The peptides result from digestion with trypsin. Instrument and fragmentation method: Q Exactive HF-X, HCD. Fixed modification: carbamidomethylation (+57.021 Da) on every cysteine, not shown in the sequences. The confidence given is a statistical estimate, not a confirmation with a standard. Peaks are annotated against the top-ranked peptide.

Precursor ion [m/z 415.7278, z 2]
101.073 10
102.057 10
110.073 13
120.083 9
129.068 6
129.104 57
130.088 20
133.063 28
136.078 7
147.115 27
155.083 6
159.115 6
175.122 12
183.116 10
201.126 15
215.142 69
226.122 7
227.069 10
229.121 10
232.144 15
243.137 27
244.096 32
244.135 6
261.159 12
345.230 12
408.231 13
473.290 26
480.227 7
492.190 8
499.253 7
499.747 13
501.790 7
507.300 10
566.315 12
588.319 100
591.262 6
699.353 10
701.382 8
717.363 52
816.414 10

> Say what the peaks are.
m/z 175.122: y1 +R
m/z 232.144: y2 +G
m/z 345.230: y3 +L
m/z 473.290: y4 +Q
m/z 588.319: y5 +D
m/z 717.363: y6 +E
m/z 243.137: b2 +LE
m/z 699.353: y6-H2O
m/z 215.142: a2
m/z 244.096: int DQ
m/z 101.073: immonium Q
m/z 102.057: immonium E

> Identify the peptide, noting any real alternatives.
LEDQLGR
Reliability: 99%
Next best: none found
Apparently also in the isolation window: IDQADGHVFNK, charge 3, m/z 415.21; its peaks: y1 147.115, b2 229.121, y2 261.159, y3 408.231, y4 507.300, y6 701.382, y7 816.414